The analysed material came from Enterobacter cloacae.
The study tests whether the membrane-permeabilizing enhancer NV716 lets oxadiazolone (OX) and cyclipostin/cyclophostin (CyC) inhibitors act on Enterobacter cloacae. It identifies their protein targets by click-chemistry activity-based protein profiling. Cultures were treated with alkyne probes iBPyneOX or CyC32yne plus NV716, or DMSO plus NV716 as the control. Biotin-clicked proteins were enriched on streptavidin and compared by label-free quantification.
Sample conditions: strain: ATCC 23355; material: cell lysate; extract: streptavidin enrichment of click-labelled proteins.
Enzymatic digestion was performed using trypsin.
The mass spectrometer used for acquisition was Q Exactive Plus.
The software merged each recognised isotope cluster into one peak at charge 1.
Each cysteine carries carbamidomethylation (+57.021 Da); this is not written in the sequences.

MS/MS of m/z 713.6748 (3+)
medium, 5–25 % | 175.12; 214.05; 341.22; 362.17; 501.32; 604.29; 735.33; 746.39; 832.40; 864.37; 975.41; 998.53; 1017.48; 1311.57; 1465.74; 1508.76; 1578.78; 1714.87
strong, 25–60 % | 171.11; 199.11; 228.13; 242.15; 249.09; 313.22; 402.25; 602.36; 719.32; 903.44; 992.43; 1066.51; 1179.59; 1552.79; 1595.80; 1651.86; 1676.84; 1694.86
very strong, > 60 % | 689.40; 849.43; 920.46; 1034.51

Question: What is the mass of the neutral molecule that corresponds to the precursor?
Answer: In daltons, 2138.003, from (m/z − 1.00728) × 3.

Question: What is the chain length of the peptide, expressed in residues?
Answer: A total of 18 residues.

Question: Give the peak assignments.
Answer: y1+ (175.12) | internal LN (228.13) | internal QL (242.15) | y3+ (402.25) | y4+ (501.32) | y5+ (602.36) | y6+ (689.40) | b6+ (735.33) | y7-NH3+ (832.40) | y7+ (849.43) | b7+ (864.37) | y8-NH3+ (903.44) | y8+ (920.46) | b8-NH3+ (975.41) | b8+ (992.43) | y9-NH3+ (1017.48) | y9+ (1034.51)

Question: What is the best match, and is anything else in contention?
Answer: {"DKETFNEQLNACSTVLNR": 0.99}

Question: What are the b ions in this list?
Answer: b6, b7 and b8.

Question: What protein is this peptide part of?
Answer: Uncharacterized protein (HWQ14_14685, A0A7H8UG53), residues 147 to 164.

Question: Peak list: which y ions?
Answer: y1, y3, y4, y5, y6, y7, y8 and y9.